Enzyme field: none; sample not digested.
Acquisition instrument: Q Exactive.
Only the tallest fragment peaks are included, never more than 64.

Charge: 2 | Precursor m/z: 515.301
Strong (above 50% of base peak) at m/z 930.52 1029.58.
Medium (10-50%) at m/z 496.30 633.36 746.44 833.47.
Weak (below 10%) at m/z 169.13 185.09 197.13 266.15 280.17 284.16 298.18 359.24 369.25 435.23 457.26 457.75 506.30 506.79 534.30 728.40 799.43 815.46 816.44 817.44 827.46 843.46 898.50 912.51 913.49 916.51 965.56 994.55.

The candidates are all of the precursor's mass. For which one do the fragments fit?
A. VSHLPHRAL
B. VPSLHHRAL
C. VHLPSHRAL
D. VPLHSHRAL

B
Ion types: b and y; matched: 6 for A, 11 for B, 6 for C and 8 for D.

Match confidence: 0.99
Fragment matches: 169.13 -> a2; 185.09 -> PS internal; 197.13 -> b2; 266.15 -> b3-H2O; 280.17 -> PSL-H2O internal; 284.16 -> b3; 298.18 -> PSL internal; 359.24 -> y3; 435.23 -> PSLH internal; 496.30 -> y4; 506.30 -> precursor-H2O^2+; 506.79 -> precursor-NH3^2+; 534.30 -> b5; 633.36 -> y5; 728.40 -> PSLHHR internal; 746.44 -> y6; 815.46 -> y7-H2O; 816.44 -> y7-NH3; 827.46 -> b7; 833.47 -> y7; 898.50 -> b8; 912.51 -> y8-H2O; 930.52 -> y8